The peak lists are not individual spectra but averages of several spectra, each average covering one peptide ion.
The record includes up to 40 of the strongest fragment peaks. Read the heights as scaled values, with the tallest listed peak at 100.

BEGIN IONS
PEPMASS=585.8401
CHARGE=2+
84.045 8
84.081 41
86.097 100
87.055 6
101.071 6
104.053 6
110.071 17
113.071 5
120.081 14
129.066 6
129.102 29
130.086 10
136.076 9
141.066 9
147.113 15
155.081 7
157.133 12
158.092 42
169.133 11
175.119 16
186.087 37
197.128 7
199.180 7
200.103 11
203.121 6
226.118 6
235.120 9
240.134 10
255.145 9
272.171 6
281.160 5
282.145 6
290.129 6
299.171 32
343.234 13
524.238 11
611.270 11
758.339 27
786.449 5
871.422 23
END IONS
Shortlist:
1. KDISVGIDPVK, high
Modifications: none
Intensity explained: 36%
Bond coverage: 3 of 10
Source protein: Prophage integrase IntS (intS, P37326)
Location: 72-82
Protein's organism: Escherichia coli
Order not fixed by the main ion series: K1-V5, G6-D8, P9-V10
Peak labels: immonium K-NH3 at 84.08 | immonium L/I at 86.10 | y1-H2O at 129.10 | y1-NH3 at 130.09 | y1 at 147.11 | b2-H2O at 226.12 | b5++ at 272.17 | y3 at 343.23

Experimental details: Biological source: Escherichia coli. Fragmentation mode: HCD.